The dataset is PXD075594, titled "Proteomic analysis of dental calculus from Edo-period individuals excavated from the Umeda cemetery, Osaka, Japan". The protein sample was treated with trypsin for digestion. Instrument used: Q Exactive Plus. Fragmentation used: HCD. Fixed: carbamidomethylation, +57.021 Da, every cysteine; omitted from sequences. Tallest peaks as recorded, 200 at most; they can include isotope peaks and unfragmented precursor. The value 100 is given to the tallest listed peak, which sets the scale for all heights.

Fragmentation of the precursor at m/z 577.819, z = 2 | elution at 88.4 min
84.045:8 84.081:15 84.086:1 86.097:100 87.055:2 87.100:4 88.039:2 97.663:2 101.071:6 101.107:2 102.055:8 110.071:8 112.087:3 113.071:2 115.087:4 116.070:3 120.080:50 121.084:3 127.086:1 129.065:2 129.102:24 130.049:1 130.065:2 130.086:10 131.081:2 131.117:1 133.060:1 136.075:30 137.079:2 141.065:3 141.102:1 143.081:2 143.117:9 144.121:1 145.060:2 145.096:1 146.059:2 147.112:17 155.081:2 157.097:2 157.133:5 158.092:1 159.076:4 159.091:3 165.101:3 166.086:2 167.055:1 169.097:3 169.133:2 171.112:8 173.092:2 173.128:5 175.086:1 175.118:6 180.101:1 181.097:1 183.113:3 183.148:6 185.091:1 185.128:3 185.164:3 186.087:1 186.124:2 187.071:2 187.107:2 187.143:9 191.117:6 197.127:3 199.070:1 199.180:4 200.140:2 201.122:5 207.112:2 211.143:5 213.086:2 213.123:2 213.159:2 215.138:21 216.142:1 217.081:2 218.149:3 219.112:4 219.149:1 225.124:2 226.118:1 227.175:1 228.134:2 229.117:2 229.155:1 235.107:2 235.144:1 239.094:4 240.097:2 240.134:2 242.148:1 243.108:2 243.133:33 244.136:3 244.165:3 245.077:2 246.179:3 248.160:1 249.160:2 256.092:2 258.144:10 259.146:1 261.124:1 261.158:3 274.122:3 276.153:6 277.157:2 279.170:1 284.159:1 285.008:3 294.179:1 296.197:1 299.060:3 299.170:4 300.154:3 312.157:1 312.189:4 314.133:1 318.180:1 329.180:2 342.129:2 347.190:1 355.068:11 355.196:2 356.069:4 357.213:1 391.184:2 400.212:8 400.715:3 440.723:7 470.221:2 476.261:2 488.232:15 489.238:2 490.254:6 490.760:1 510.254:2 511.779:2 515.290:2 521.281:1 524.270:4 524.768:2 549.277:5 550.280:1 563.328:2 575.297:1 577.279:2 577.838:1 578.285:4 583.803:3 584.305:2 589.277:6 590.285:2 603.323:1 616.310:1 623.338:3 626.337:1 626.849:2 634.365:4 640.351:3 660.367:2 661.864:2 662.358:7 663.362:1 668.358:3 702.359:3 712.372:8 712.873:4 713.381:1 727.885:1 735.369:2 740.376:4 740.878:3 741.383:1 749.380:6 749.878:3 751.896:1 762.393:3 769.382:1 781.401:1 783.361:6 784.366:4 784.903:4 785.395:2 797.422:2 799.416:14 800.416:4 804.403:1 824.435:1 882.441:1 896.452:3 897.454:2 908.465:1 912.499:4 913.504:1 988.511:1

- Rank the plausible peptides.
  LELPLTPDEK [very high]

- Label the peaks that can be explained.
  84.045 [E-H2O immonium], 84.081 [K-NH3 immonium], 86.097 [L/I immonium], 87.100 [L/I immonium isotope], 88.039 [D immonium], 101.107 [K immonium], 102.055 [E immonium], 129.102 [y_1-H2O], 130.086 [y_1-NH3], 147.112 [y_1], 215.138 [a_2], 216.142 [a_2 isotope], 225.124 [b_2-H2O], 243.133 [b_2], 244.136 [b_2 isotope], 258.144 [y_2-H2O], 259.146 [y_2-H2O isotope], 276.153 [y_2], 277.157 [y_2 isotope], 294.179 [int. PLT-H2O], 312.189 [int. PLT], 314.133 [int. TPD], 342.129 [int. PDE], 391.184 [y_3], 400.212 [y_7++], 400.715 [y_7++ isotope], 470.221 [y_4-H2O], 488.232 [y_4], 489.238 [y_4 isotope], 524.270 [int. PLTPD], 589.277 [y_5], 590.285 [y_5 isotope], 702.359 [y_6], 781.401 [y_7-H2O], 799.416 [y_7], 800.416 [y_7 isotope], 912.499 [y_8], 913.504 [y_8 isotope]

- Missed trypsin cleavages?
  Count: 0.

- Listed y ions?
  y1, y2, y3, y4, y5, y6, y7 and y8.

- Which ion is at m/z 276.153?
  At m/z 276.153: y_2, corresponding to the last 2 residues (EK), charge 1+.

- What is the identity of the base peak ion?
  Assignment for m/z 86.097: L/I immonium, i.e. the immonium ion of leucine or isoleucine.